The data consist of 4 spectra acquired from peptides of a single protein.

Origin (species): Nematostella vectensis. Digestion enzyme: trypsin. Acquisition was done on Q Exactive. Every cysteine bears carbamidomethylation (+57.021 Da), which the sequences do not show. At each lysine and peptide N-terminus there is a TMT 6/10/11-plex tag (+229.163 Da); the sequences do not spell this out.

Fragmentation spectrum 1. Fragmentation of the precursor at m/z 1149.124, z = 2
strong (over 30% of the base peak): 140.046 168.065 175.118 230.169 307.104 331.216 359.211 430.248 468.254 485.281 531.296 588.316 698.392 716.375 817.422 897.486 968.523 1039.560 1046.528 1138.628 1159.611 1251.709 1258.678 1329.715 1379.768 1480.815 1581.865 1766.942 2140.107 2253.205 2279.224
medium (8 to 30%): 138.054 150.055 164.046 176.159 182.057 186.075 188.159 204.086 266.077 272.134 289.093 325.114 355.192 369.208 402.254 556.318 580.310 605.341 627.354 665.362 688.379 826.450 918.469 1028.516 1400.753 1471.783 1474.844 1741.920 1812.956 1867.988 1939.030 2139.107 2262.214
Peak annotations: 175.118 = y1 +R, 485.281 = y4 +PVN, 556.318 = y5 +A, 627.354 = y6 +A, 698.392 = y7 +A, 826.450 = y8 +Q, 897.486 = y9 +A, 968.523 = y10 +A, 1039.560 = y11 +A, 1138.628 = y12 +V, 1251.709 = y13 +L, 1379.768 = y14 +Q, 1480.815 = y15 +T, 1581.865 = y16 +T, 1766.942 = y18 +GQ, 1867.988 = y19 +T, 1939.030 = y20 +A, 359.211 = b1 +E, 430.248 = b2 +A, 531.296 = b3 +T, 588.316 = b4 +G, 716.375 = b5 +Q, 817.422 = b6 +T, 918.469 = b7 +T, 1046.528 = b8 +Q, 1159.611 = b9 +L, 1258.678 = b10 +V, 1329.715 = b11 +A, 1400.753 = b12 +A, 1471.783 = b13 +A, 1741.920 = b16 +QAA, 1812.956 = b17 +A, 272.134 = y2-NH3, 468.254 = y4-NH3, 1028.516 = b8-H2O, 331.216 = a1, 402.254 = a2, 688.379 = a5, 230.169 = tag ion
Top candidate: EATGQTTQLVAAAQAAAPVNR
Confidence: 99%

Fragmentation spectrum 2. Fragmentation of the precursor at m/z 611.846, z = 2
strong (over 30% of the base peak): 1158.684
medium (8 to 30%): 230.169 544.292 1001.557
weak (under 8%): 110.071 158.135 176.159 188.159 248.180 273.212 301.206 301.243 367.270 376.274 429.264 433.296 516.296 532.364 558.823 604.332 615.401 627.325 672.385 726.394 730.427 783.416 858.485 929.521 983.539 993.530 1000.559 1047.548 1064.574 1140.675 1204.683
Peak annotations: 376.274 = y1 +K, 433.296 = y2 +G, 532.364 = y3 +V, 301.206 = b1 +A, 429.264 = b2 +Q, 544.292 = b3 +D, 615.401 = y4-CH4SO, 730.427 = y5-CH4SO, 858.485 = y6-CH4SO, 627.325 = b4-CH4SO, 726.394 = b5-CH4SO, 783.416 = b6-CH4SO, 273.212 = a1, 516.296 = a3, 230.169 = tag ion
Top candidate: AQDM(ox)VGK
Confidence: 99%

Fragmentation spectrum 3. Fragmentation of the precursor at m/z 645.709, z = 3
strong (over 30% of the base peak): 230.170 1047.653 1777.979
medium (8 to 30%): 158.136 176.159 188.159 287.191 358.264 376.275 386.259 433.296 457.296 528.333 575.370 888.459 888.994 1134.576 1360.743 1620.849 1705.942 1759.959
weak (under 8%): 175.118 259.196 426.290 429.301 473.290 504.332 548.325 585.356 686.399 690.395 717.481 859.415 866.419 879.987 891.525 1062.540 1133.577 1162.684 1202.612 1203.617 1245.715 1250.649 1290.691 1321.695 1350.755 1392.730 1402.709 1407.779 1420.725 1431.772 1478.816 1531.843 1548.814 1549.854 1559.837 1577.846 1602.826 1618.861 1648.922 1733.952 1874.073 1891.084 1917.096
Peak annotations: 376.275 = y1 +K, 504.332 = y2 +Q, 575.370 = y3 +A, 690.395 = y4 +D, 1047.653 = y5 +K, 1162.684 = y6 +D, 1350.755 = y8 +TS, 1407.779 = y9 +G, 1478.816 = y10 +A, 1549.854 = y11 +A, 1648.922 = y12 +V, 287.191 = b1 +G, 386.259 = b2 +V, 457.296 = b3 +A, 528.333 = b4 +A, 585.356 = b5 +G, 686.399 = b6 +T, 888.459 = b8 +SD, 1245.715 = b9 +K, 1360.743 = b10 +D, 1431.772 = b11 +A, 1559.837 = b12 +Q, 1531.843 = y11-H2O, 259.196 = a1, 358.264 = a2, 429.301 = a3, 230.170 = tag ion
Top candidate: GVAAGTSDKDAQK
Confidence: 99%

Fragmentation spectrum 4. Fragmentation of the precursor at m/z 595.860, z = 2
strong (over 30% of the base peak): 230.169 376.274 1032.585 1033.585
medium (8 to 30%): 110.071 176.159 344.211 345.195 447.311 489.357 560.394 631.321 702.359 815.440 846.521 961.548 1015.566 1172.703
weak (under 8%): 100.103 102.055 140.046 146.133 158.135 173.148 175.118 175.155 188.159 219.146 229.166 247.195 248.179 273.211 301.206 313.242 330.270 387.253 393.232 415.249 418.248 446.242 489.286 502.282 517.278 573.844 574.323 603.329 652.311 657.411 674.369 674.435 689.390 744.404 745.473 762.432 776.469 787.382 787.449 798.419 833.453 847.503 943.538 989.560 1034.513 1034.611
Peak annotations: 376.274 = y1 +K, 489.357 = y2 +L, 560.394 = y3 +A, 674.435 = y4 +N, 745.473 = y5 +A, 846.521 = y6 +T, 345.195 = b1 +D, 446.242 = b2 +T, 517.278 = b3 +A, 631.321 = b4 +N, 702.359 = b5 +A, 815.440 = b6 +L, 657.411 = y4-NH3, 415.249 = y6-NH3++, 798.419 = b6-NH3, 418.248 = a2, 489.286 = a3, 603.329 = a4, 787.449 = a6, 230.169 = tag ion
Top candidate: DTANALK
Confidence: 99%

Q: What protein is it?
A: Talin (NEMVEDRAFT_v1g159935, A7RL15).